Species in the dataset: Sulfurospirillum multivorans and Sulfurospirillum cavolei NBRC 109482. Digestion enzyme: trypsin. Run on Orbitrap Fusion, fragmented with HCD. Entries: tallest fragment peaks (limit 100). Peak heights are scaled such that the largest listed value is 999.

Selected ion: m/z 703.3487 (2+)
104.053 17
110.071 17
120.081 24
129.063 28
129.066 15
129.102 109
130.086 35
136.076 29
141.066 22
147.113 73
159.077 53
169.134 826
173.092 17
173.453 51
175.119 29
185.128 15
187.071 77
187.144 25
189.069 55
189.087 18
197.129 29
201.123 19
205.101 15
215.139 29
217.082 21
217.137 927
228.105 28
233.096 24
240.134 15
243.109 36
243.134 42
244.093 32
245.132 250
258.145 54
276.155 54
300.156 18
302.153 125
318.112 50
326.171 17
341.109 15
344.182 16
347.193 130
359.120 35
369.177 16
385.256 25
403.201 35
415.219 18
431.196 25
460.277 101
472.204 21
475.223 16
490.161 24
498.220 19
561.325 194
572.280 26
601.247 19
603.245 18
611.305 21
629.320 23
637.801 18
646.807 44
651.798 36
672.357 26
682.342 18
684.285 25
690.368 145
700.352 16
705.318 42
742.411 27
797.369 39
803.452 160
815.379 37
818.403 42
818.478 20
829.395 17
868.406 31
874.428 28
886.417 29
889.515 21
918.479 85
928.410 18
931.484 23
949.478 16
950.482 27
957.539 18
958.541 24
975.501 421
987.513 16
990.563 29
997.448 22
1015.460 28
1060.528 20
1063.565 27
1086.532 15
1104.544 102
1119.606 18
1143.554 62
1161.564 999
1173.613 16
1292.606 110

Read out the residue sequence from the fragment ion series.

Precursor (2+) at m/z 703.3487: neutral mass 1404.683 Da.

y ladder, read from the C-terminal end, beginning with water plus a proton (19.018):
y1 147.113: +128.095 = K
y2 276.155: +129.042 = E
y3 347.193: +71.038 = A
y4 460.277: +113.084 = L/I
y5 561.325: +101.048 = T
y6 690.368: +129.043 = E
y7 803.452: +113.084 = L/I
y8 918.479: +115.027 = D
y9 975.501: +57.022 = G
y10 1104.544: +129.043 = E
y11 1161.564: +57.020 = G
y12 1292.606: +131.042 = M
From the final y ion to the whole peptide (MH+): 113.08 = L/I

The b ions, taken from the N-terminus, build up from a proton (1.007):
b2 245.132: +244.125 = perhaps F + P, or L/I + M (order unknown)
b3 302.153: +57.021 = G
b4 431.196: +129.043 = E
b6 603.245: +172.049 = perhaps D + G (order unknown)

The spectrum is assigned to LMGEGDLETLAEK, calculated mass 1404.681 Da. The steps do not tell L from I, so the letters chosen there are not shown by the ladders.

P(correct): 0.99
Fragment matches: [(104.053, "immonium M"), (129.102, "y1-H2O+"), (130.086, "y1-NH3+"), (147.113, "y1+"), (159.077, "GE-CO internal"), (185.128, "LA internal"), (187.071, "GE internal"), (187.144, "TL-CO internal"), (189.069, "MG internal"), (197.129, "TL-H2O internal"), (215.139, "TL internal"), (217.137, "a2+"), (243.134, "LE internal"), (244.093, "GEG internal"), (245.132, "b2+"), (258.145, "y2-H2O+"), (276.155, "y2+"), (302.153, "b3+"), (318.112, "MGE internal"), (326.171, "LET-H2O internal"), (344.182, "LET internal"), (347.193, "y3+"), (359.120, "GEGD internal"), (403.201, "a4+"), (415.219, "ETLA internal"), (431.196, "b4+"), (460.277, "y4+"), (561.325, "y5+"), (572.280, "y11-H2O++"), (603.245, "b6+"), (637.801, "y12-H2O++"), (646.807, "y12++"), (672.357, "y6-H2O+"), (690.368, "y6+"), (803.452, "y7+"), (918.479, "y8+"), (928.410, "b9-H2O+"), (975.501, "y9+"), (1086.532, "y10-H2O+"), (1104.544, "y10+"), (1143.554, "y11-H2O+"), (1161.564, "y11+"), (1292.606, "y12+")]